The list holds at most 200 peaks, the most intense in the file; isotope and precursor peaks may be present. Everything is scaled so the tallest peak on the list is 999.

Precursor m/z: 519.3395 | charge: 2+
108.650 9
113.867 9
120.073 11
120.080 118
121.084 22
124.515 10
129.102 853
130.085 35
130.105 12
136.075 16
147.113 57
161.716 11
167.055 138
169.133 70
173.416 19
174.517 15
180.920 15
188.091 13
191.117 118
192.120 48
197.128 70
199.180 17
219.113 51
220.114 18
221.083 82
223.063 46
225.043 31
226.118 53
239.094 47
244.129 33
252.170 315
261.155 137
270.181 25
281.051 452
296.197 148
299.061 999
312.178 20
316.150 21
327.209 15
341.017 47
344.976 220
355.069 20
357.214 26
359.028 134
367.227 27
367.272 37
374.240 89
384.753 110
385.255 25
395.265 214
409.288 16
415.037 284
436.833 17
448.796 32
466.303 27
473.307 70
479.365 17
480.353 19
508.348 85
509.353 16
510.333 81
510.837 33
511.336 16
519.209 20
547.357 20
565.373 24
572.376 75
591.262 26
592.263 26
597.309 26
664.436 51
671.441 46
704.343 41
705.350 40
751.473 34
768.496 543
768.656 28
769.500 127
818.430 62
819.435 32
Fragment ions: y1+ = 147.113; y2+ = 261.155; y3+ = 374.240; y4+ = 473.307; y5+ = 572.376; y6+ = 671.441; y7+ = 768.496; y7++ = 384.753; y8++ = 448.796; b2+ = 270.181; b4+ = 466.303; b5+ = 565.373; b6+ = 664.436; y1-H2O+ = 129.102; y1-NH3+ = 130.085; y2-NH3+ = 244.129; y3-NH3+ = 357.214; y7-NH3+ = 751.473; b2-H2O+ = 252.170; b5-H2O+ = 547.357; precursor-H2O++ = 510.333; int(PVV) = 296.197; int(PVVV) = 395.265; int(PVVVI) = 508.348; y1-H2O+ iso1 = 130.105; y7++ iso1 = 385.255; int(PVVVI) iso1 = 509.353; precursor-H2O++ iso1 = 510.837; precursor-H2O++ iso2 = 511.336; y7+ iso1 = 769.500
Proposed peptide: (+27.99)-IKPVVVINK (85%)
Mods: formylation on the N-terminus; Chemical formula: C49H88N12O12; Mass error: -0.0 ppm; Protein: Elongation factor 2 (EFT1, P32324); Measured neutral mass: 1036.664 Da

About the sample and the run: Species: Saccharomyces cerevisiae. Conditions of this sample: strain: BY4741; material: cell lysate; genotype: Asc1-3xFLAG tagged; treatment: heat shock 42°C; time: 1 h; medium: YPD; extract: anti-FLAG immunoprecipitation. Protease used: trypsin. These spectra were measured on Orbitrap Fusion.